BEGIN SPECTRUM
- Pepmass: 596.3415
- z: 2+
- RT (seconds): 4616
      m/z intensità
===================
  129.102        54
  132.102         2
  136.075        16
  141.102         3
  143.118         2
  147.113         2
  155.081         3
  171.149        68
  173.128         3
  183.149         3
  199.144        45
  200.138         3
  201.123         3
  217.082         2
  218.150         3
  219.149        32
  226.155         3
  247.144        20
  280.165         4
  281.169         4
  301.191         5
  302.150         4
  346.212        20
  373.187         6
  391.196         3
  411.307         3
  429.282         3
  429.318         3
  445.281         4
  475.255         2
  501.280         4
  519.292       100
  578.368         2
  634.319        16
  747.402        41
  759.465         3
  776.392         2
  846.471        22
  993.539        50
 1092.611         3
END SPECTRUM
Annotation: y1-H2O (129.102), y1 (147.113), internal-PG (155.081), a2 (171.149), b2 (199.144), y2-H2O (200.138), y2-NH3 (201.123), y2 (218.150), internal-VF-CO (219.149), internal-VF (247.144), internal-PGF (302.150), b3 (346.212), internal-PGFA (373.187), b4 (445.281), internal-FVID (475.255), y5 (519.292), y6 (634.319), y7 (747.402), y8 (846.471), y9 (993.539), y10 (1092.611)
Possible identities:
1. VVFVIDPGFAK	99%
Calculated mass: 1190.6699 Da; Precursor mass error: -1.3 ppm; Matched intensity: 88%; Cleavages seen: 8 of 10; Protein: ATP-dependent RNA helicase DHX15 (DHX15, O43143); Protein positions: 433-443; Taxon: Homo sapiens; Measured neutral mass: 1190.668 Da; Order not shown by the fragments: P7-F9

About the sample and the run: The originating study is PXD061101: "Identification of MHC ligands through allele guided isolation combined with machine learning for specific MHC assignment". Taxon: Homo sapiens. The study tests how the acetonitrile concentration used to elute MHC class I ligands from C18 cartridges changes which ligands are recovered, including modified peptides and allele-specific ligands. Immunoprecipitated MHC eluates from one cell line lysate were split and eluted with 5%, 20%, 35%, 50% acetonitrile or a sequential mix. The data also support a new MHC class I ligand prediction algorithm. Conditions of this sample: strain: LP-1; material: cell line MHC class I immunopeptides; extract: sequential acetonitrile elution (mix). Digestion enzyme: none used. Spectra were acquired by HCD fragmentation; the instrument was Q Exactive.